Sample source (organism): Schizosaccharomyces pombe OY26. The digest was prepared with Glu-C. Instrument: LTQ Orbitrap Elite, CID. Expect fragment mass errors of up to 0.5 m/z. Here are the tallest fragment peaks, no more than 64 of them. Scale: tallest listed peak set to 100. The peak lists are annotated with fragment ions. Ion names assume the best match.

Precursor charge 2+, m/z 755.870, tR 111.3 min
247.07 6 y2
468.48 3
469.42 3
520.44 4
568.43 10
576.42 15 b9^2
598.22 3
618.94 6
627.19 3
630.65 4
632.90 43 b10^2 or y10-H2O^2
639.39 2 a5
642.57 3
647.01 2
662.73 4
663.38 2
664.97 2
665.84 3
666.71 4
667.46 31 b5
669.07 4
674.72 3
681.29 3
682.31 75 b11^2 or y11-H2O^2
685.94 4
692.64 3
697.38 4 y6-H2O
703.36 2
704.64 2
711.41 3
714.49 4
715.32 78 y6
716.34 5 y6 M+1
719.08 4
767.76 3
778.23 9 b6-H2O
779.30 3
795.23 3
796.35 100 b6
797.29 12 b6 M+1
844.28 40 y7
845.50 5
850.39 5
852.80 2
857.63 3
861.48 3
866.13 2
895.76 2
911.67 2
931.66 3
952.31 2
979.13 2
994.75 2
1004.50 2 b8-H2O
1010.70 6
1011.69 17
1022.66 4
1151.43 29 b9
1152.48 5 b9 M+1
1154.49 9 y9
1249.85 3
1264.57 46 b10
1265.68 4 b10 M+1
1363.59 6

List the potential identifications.
[+42.0106]-SVKYFEPEEIVE
How sure: 99%